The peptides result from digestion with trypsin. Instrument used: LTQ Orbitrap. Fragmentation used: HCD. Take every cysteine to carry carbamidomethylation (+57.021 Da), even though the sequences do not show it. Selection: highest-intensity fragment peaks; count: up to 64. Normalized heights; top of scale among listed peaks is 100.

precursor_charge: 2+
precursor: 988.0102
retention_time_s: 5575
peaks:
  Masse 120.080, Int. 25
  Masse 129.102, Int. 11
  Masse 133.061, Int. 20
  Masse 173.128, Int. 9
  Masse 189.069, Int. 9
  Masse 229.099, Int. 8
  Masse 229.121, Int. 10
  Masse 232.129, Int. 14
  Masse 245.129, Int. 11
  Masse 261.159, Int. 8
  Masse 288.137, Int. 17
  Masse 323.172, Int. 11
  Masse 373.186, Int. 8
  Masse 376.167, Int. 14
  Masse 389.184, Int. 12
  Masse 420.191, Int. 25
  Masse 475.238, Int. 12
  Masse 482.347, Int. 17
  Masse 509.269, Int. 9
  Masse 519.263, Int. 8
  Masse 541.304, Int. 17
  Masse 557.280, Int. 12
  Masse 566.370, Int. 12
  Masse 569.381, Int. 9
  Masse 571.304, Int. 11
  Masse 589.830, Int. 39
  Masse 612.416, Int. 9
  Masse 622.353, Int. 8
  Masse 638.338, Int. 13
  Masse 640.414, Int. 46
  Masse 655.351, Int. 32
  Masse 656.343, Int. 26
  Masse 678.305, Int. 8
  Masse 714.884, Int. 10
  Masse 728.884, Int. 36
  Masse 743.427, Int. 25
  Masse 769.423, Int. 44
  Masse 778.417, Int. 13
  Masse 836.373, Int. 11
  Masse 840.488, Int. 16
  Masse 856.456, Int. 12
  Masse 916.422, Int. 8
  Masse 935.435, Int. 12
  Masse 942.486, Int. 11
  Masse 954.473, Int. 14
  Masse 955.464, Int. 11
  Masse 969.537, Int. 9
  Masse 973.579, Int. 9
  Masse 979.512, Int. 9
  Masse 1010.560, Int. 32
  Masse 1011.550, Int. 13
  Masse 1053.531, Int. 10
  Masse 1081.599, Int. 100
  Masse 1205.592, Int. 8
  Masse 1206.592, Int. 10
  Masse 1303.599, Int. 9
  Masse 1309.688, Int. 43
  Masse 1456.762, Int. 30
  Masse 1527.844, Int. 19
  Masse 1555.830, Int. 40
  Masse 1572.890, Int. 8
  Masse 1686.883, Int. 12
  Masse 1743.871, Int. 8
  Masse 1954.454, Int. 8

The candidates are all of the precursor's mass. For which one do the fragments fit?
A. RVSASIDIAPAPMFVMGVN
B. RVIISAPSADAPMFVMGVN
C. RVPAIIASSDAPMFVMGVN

Best fit: B
Ion matches (b and y): 16 for A, 19 for B and 16 for C.

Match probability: 99%
Identified fragments:
120.080: imm. F
133.061: y1
189.069: int MG
229.099: int PM
232.129: y2
288.137: int VMG
376.167: int PMF
420.191: y4
475.238: int PMFV
482.347: b4
519.263: y5
541.304: b11²⁺
569.381: b5
589.830: b12²⁺
612.416: a6
640.414: b6
655.351: b13²⁺
728.884: b14²⁺
769.423: b15-H2O²⁺
778.417: b15²⁺
1010.560: b10
1081.599: b11
1309.688: b13
1456.762: b14
1527.844: a15
1555.830: b15
1686.883: b16
1743.871: b17